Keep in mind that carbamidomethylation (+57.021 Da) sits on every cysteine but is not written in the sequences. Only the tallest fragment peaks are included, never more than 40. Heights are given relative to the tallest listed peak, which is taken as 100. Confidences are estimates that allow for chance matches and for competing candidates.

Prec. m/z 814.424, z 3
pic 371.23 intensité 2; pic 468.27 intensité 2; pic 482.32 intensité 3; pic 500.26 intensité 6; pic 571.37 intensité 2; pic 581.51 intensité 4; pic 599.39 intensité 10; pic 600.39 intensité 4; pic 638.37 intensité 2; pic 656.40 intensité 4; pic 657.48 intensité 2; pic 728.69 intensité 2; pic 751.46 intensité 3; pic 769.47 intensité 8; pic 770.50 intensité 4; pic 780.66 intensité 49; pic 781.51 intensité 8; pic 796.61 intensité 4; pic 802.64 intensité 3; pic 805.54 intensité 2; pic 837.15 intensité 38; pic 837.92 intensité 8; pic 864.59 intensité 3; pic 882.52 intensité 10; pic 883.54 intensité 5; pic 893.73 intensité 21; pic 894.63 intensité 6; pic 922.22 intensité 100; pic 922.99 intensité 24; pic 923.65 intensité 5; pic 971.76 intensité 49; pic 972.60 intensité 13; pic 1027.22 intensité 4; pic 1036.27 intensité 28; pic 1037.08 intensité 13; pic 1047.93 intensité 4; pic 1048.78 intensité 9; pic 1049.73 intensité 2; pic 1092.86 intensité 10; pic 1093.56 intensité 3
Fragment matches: {"371.23": "b4", "482.32": "b5-H2O", "500.26": "b5", "571.37": "a6", "599.39": "b6", "600.39": "b6 13C", "638.37": "b7-H2O", "656.40": "b7", "657.48": "b7 13C", "751.46": "b8-H2O", "769.47": "b8", "770.50": "b8 13C", "780.66": "y14++", "837.15": "y15++", "864.59": "b9-H2O", "882.52": "b9", "883.54": "b9 13C", "893.73": "y16++", "922.22": "y17++", "971.76": "y18++", "1036.27": "y19++", "1092.86": "y20++"}
Sequence: SGLLEVGILPDNGETYDHIIGTK (90%)
Modified residues: none | Chemical formula: C108H173N27O37 | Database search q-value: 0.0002 | Protein's organism: Ceratopteris richardii | Measured neutral mass: 2440.250 Da

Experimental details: The sample comes from Ceratopteris richardii. Experimental condition: run type: fraction series; material: frond extract; extract: native extract, size exclusion chromatography. Proteins were cut into peptides with trypsin. The instrument was Orbitrap Fusion. Fragment tolerance: 0.5 m/z.